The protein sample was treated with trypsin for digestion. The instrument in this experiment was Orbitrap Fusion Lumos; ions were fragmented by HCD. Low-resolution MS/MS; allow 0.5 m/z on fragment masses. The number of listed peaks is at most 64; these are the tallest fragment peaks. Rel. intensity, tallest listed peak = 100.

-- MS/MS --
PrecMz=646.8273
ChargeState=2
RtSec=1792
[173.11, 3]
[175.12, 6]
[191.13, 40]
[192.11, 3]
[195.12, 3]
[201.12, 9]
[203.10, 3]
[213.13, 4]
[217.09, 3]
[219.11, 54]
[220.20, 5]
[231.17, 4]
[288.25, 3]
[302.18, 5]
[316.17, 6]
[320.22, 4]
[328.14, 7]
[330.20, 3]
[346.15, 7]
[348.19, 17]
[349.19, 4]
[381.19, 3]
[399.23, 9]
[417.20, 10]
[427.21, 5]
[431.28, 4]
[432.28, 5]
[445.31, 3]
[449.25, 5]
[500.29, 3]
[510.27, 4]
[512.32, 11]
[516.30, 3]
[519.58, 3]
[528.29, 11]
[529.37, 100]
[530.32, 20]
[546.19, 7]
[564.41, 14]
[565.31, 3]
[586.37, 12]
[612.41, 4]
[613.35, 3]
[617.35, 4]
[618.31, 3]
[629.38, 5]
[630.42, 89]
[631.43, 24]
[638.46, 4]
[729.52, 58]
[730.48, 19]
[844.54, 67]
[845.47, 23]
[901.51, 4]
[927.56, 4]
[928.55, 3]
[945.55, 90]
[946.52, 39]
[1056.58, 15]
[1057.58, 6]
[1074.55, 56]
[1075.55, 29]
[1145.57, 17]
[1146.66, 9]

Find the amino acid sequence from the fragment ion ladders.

The uncharged mass of the precursor at m/z 646.8273 (2+) is 1291.640 Da.

y series, reading in from the C-terminus, initial value water plus a proton (19.018):
y1 175.12: +156.10 = R
y2 288.25: +113.13 = L/I
y4 432.28: +144.03 = maybe G + S; order not shown
y5 529.37: +97.09 = P
y6 630.42: +101.05 = T
y7 729.52: +99.10 = V
y8 844.54: +115.02 = D
y9 945.55: +101.01 = T
y10 1074.55: +129.00 = E
y11 1145.57: +71.02 = A
Last y -> MH+ (whole peptide): 147.08 = F

b series, N-terminal end first, starting from the mass of a proton (1.007):
b2 219.11: +218.10 = maybe A + F, or A + M(+15.99), or C + D, or M + S; order not shown
b3 348.19: +129.08 = E
b4 449.25: +101.06 = T

Combined: FAETDVTP(144.03 Da)LR. These steps give only the mass of each gap. Each L may be isoleucine.

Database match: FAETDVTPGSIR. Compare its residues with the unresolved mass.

144.03: GS, 144.053 by calculation
Total: 1291.641 Da calculated, 1291.640 Da from the precursor.

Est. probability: 0.99
Peaks accounted for:
y5: 529.37
y9: 945.55
y6: 630.42
y8: 844.54
y7: 729.52
y10: 1074.55
b2: 219.11
a2: 191.13
y9 isotope: 946.52
y10 isotope: 1075.55
y6 isotope: 631.43
y8 isotope: 845.47
y5 isotope: 530.32
y7 isotope: 730.48
y11: 1145.57
b3: 348.19
y10-H2O: 1056.58
b5 or y11-H2O^2: 564.41
y5-NH3: 512.32
y11 isotope: 1146.66
b2-H2O: 201.12
b5-H2O: 546.19
y1: 175.12
y4: 432.28
b4: 449.25
y9-H2O: 927.56
b4-H2O: 431.28
a3: 320.22
y6-H2O: 612.41
y2: 288.25
b3-H2O: 330.20